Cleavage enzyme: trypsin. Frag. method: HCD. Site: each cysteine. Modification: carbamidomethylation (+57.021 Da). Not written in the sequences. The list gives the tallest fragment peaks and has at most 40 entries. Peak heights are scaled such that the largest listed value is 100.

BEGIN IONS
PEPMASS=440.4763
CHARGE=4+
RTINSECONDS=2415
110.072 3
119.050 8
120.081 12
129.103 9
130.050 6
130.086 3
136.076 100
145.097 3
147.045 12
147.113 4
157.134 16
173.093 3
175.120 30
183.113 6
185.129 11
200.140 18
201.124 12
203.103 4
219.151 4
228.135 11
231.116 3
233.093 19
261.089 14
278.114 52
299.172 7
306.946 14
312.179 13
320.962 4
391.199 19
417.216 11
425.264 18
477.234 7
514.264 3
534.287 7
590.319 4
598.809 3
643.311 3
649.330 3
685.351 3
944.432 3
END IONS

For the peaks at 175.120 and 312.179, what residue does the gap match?
The difference is 137.059, which corresponds to histidine (H), residue mass 137.059.

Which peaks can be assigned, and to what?
m/z 175.12: y1
m/z 312.18: y2
m/z 425.26: y3
m/z 534.29: y8^2
m/z 598.81: y9^2
m/z 649.33: y10^2
m/z 278.11: b2
m/z 391.20: b3
m/z 261.09: b2-NH3
m/z 145.10: internal-AT-CO
m/z 157.13: internal-LA-CO
m/z 173.09: internal-AT
m/z 185.13: internal-LA
m/z 200.14: internal-NL-CO
m/z 228.14: internal-NL
m/z 299.17: internal-NLA
m/z 514.26: internal-IERD
m/z 110.07: immonium H
m/z 136.08: immonium Y

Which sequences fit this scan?
YNLATEEIERDLHR, 99%

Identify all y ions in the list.
y1, y2, y3, y8, y9 and y10.

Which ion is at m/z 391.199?
The identity of the m/z 391.199 peak is b3: the first 3 residues (YNL), charge 1+.

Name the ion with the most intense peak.
Ion immonium Y is the peak at m/z 136.076: the immonium ion of tyrosine.

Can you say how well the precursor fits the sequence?
Theoretical m/z 440.4747; mass error +3.7 ppm.